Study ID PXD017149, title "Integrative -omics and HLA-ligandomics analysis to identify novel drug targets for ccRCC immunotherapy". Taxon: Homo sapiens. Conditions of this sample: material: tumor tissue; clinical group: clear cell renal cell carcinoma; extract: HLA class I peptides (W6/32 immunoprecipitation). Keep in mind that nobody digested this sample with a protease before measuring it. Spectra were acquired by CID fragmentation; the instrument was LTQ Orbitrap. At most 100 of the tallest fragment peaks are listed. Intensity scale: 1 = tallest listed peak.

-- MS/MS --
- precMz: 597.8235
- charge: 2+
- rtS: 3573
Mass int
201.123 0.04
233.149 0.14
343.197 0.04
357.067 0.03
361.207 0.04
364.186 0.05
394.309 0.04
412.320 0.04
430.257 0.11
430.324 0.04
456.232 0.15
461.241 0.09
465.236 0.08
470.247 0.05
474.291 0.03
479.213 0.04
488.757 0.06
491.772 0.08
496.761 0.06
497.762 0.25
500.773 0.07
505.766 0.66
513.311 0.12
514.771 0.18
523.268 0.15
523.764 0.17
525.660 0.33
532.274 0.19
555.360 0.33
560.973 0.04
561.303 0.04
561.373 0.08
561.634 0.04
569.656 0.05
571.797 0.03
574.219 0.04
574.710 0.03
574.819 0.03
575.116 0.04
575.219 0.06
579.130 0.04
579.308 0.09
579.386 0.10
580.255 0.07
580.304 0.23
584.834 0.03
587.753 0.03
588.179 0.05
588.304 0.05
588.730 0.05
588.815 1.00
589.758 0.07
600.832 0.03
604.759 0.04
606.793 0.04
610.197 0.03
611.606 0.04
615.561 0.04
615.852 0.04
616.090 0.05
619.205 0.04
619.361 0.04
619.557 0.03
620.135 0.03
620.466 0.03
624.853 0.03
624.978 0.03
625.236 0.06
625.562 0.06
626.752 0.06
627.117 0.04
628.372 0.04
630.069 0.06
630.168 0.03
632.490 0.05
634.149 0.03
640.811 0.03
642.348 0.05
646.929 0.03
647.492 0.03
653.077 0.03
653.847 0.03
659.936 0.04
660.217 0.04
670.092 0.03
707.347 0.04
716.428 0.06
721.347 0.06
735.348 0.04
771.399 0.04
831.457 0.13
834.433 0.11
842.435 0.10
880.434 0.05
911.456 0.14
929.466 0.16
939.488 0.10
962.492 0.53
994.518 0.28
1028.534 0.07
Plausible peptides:
#1 SLYDNKLQTI [very strong]
Modified residues: none; Chemical formula: C53H87N13O18; Cleavages seen: 7 of 9; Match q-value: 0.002; Observed mass: 1193.632 Da
Ions assigned:
* 588.815 = prec-H2O++
* 962.492 = b8
* 994.518 = y8
* 497.762 = y8++
* 532.274 = b9++
* 523.764 = b9-NH3++
* 523.268 = b9-H2O++
* 233.149 = y2
* 831.457 = y7
* 834.433 = b7
* 716.428 = y6
* 488.757 = y8-H2O++
* 721.347 = b6
* 364.186 = b3
* 479.213 = b4
* 201.123 = b2
* 343.197 = y3-H2O
* 361.207 = y3
* 474.291 = y4